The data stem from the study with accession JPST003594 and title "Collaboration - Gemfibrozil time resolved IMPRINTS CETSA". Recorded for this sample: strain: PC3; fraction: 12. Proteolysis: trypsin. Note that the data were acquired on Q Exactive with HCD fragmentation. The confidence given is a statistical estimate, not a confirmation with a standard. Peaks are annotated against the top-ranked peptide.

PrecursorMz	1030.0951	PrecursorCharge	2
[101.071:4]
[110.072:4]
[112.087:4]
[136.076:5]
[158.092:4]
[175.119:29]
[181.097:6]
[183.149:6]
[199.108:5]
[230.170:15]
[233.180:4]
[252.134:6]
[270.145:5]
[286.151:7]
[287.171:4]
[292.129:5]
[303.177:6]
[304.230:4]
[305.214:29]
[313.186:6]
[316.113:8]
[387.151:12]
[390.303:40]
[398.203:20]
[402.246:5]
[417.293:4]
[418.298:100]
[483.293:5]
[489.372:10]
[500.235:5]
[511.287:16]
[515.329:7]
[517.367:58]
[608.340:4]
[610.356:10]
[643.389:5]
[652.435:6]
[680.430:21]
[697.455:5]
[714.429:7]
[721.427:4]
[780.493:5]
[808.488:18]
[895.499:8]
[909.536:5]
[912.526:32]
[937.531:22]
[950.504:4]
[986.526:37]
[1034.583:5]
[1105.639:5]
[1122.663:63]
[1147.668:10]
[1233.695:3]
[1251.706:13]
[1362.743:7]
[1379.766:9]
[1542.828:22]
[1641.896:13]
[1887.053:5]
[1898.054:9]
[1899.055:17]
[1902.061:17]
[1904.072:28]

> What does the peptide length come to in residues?
15 residues long.

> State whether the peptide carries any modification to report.
Yes, as follows: a TMTpro tag on the N-terminus.

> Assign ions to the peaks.
175.119 y1 +R, 303.177 y2 +Q, 402.246 y3 +V, 515.329 y4 +L, 643.389 y5 +Q, 714.429 y6 +A, 912.526 y8 +PT, 1122.663 y10 +PI, 1251.706 y11 +E, 1379.766 y12 +Q, 1542.828 y13 +Y, 1641.896 y14 +V, 418.298 b1 +(+304.21)-L, 517.367 b2 +V, 680.430 b3 +Y, 808.488 b4 +Q, 937.531 b5 +E, 1034.583 b6 +P, 1147.668 b7 +I, 158.092 y1-NH3, 286.151 y2-NH3, 895.499 y8-NH3, 1105.639 y10-NH3, 1233.695 y11-H2O, 1362.743 y12-NH3, 390.303 a1, 489.372 a2, 652.435 a3, 780.493 a4, 909.536 a5, 181.097 internal PT-H2O, 199.108 internal PT, 252.134 internal PTA-H2O, 270.145 internal PTA, 292.129 internal YQ, 313.186 internal AQL, 398.203 internal PTAQ, 511.287 internal PTAQL, 608.340 internal PIPTAQ, 610.356 internal PTAQLV, 101.071 immonium Q, 112.087 immonium R-NH3, 136.076 immonium Y, 305.214 tag ion

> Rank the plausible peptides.
(+304.21)-LVYQEPIPTAQLVQR
Estimated confidence: 99%